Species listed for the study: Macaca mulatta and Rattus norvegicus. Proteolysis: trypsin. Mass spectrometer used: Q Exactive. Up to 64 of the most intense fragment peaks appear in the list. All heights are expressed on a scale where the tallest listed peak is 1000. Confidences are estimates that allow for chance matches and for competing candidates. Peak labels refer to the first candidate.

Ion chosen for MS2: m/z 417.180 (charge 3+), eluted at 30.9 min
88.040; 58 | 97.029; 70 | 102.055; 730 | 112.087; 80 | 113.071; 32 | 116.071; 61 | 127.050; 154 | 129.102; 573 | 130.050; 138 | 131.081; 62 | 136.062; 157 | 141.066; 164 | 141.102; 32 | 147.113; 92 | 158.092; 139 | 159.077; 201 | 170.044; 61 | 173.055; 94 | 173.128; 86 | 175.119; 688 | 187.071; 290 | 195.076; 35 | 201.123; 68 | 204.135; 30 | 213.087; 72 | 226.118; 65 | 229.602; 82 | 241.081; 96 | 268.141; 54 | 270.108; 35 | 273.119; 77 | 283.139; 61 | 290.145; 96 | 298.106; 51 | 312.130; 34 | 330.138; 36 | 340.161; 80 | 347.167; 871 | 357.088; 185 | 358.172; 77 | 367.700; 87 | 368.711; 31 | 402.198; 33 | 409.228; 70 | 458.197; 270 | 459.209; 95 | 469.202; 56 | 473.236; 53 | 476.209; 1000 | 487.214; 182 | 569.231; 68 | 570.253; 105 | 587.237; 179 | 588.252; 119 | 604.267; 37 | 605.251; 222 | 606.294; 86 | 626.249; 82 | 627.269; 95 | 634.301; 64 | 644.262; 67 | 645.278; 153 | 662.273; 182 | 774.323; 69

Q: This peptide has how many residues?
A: Residue count: 12.

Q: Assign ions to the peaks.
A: 175.119 is y1+ +R, 290.145 is y2+ +D, 347.167 is y3+ +G, 476.209 is y4+ +Q(+0.98), 605.251 is y5+ +E, 662.273 is y6+ +G, 173.055 is b2+ +GD, 358.172 is b4+ +KG, 487.214 is b5+ +E, 645.278 is b7+ +TG, 774.323 is b8+ +E, 158.092 is y1-NH3+, 273.119 is y2-NH3+, 330.138 is y3-NH3+, 458.197 is y4-H2O+, 229.602 is y4-H2O++, 587.237 is y5-H2O+, 644.262 is y6-H2O+, 283.139 is b3-H2O+, 340.161 is b4-H2O+, 469.202 is b5-H2O+, 570.253 is b6-H2O+, 627.269 is b7-H2O+, 131.081 is internal TG-CO, 141.066 is internal TG-H2O, 159.077 is internal TG, 187.071 is internal GE, 88.040 is immonium D, 102.055 is immonium E, 112.087 is immonium R-NH3

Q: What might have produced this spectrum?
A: GDKGETGEQ(+0.98)GDR, 99%

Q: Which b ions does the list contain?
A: b2, b4, b5, b7 and b8.

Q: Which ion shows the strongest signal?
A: The signal at m/z 476.209 is annotated y4+: the last 4 residues (QGDR), charge 1+.

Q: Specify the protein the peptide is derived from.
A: Collagen alpha-1(I) chain (Col1a1, P02454, Rattus norvegicus), residues 1083 to 1094 (shared; other genes: 1).